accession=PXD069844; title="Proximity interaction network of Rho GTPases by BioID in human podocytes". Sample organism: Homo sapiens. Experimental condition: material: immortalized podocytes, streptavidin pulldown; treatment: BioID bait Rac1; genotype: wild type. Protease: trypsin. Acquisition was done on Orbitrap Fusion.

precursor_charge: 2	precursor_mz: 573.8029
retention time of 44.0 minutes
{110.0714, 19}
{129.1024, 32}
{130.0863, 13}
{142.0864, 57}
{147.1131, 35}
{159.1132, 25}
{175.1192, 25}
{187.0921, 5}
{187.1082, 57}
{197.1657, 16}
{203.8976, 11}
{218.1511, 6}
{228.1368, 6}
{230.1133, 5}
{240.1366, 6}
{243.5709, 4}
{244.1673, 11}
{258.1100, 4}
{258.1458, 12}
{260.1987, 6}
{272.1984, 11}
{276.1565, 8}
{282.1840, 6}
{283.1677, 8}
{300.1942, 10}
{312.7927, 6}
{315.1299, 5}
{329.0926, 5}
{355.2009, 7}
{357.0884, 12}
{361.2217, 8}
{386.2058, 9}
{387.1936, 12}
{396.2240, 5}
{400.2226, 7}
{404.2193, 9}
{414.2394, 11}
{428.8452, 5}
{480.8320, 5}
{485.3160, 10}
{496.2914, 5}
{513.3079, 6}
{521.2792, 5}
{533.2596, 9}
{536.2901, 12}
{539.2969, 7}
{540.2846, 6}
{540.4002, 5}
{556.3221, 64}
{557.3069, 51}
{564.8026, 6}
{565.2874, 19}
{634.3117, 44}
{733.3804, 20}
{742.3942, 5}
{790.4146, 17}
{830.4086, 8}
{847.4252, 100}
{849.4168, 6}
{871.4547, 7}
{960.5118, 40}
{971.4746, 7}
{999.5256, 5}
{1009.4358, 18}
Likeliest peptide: K[Carboxymethyl]LNVTEQEK
Posterior probability: 0.75
Also possible: another sequence or form, 0.25
Neutral mass: 1145.591 Da
Ions assigned: 147.11: y_1 | 276.16: y_2 | 404.22: y_3 | 533.26: y_4 | 634.31: y_5 | 733.38: y_6 | 847.43: y_7 | 960.51: y_8 | 300.19: b_2 | 414.24: b_3 | 513.31: b_4 | 871.45: b_7 | 129.10: y_1-H2O | 130.09: y_1-NH3 | 258.15: y_2-H2O | 386.21: y_3-H2O | 387.19: y_3-NH3 | 830.41: y_7-NH3 | 282.18: b_2-H2O | 283.17: b_2-NH3 | 396.22: b_3-H2O | 159.11: a_1 | 272.20: a_2 | 485.32: a_4 | 564.80: prec-H2O^2 | 565.29: prec-NH3^2 | 228.14: internal LN | 258.11: internal EQ